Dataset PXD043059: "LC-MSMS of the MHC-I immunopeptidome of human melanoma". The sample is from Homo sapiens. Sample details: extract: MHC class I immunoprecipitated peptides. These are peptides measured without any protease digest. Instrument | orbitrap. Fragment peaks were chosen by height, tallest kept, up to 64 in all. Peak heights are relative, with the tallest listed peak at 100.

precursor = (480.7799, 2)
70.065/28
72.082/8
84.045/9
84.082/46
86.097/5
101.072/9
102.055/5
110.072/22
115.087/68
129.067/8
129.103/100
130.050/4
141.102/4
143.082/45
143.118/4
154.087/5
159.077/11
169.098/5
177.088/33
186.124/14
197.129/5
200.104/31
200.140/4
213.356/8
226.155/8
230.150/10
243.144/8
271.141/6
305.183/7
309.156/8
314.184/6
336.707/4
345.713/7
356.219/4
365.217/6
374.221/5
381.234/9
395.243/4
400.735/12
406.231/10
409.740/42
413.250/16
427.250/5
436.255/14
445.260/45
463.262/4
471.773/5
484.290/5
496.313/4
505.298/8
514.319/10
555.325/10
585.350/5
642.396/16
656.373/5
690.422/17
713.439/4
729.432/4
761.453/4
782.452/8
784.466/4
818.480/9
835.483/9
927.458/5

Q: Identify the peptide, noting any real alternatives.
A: {"AAGAGKVTKSA": 0.99}

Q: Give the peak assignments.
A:
  115.087 a2
  84.082 immonium K-NH3
  445.260 y10++
  143.082 b2
  409.740 y9++
  177.088 y2
  200.104 b3
  690.422 y7
  186.124 internal GK
  436.255 b10++
  400.735 y9-H2O++
  159.077 y2-H2O
  555.325 b7
  230.150 internal TK
  406.231 y4
  101.072 internal AG-CO
  818.480 y9
  381.234 y8++
  72.082 immonium V
  243.144 a4
  129.067 internal AG
  505.298 y5
  305.183 y3
  345.713 y7++
  314.184 internal GAGK
  271.141 b4
  656.373 b8
  427.250 b10-H2O++
  471.773 precursor-H2O++
  761.453 y8
  336.707 y7-H2O++
  784.466 b9

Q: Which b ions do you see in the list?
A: b2, b3, b4, b7, b8, b9 and b10.

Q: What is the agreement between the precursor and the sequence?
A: The error is +5.5 ppm relative to the theoretical m/z of 480.7773.